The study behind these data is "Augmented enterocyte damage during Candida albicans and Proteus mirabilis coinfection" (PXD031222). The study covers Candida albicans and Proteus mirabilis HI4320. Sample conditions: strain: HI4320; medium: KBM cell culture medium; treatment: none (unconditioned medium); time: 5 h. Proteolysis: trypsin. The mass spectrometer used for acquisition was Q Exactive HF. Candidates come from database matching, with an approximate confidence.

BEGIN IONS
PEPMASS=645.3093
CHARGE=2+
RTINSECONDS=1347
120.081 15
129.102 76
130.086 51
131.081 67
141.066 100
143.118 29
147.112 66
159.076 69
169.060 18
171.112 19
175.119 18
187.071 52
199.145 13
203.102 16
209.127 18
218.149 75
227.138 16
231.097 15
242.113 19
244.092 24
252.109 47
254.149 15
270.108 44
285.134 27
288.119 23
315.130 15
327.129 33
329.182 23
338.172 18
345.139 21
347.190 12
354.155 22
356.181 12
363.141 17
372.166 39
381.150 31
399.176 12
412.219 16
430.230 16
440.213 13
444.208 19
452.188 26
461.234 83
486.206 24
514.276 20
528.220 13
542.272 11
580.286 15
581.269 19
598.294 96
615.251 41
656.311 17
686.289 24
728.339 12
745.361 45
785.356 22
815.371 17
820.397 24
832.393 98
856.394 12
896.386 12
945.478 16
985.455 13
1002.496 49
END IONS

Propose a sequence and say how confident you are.
1) GTEGLSFHNEAK, 99%

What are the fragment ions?
147.112 [y1] | 218.149 [y2] | 347.190 [y3] | 461.234 [y4] | 598.294 [y5] | 745.361 [y6] | 832.393 [y7] | 945.478 [y8] | 1002.496 [y9] | 159.076 [b2] | 288.119 [b3] | 345.139 [b4] | 129.102 [y1-H2O] | 130.086 [y1-NH3] | 329.182 [y3-H2O] | 444.208 [y4-NH3] | 580.286 [y5-H2O] | 581.269 [y5-NH3] | 728.339 [y6-NH3] | 815.371 [y7-NH3] | 141.066 [b2-H2O] | 270.108 [b3-H2O] | 327.129 [b4-H2O] | 440.213 [b5-H2O] | 528.220 [b10-NH3++] | 131.081 [a2] | 143.118 [int(GL-CO)] | 169.060 [int(EG-H2O)] | 171.112 [int(GL)] | 187.071 [int(EG)] | 203.102 [int(TE-CO)] | 231.097 [int(TE)] | 244.092 [int(NE)] | 252.109 [int(HN)] | 285.134 [int(FH)] | 315.130 [int(NEA)] | 354.155 [int(SFH-H2O)] | 363.141 [int(HNE-H2O)] | 372.166 [int(SFH)] | 381.150 [int(HNE)] | 399.176 [int(FHN)] | 452.188 [int(HNEA)] | 486.206 [int(SFHN)] | 120.081 [Imm-F]

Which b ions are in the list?
b2, b3 and b4.

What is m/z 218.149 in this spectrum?
What appears at m/z 218.149 is y2, namely the last 2 residues (AK), charge 1+.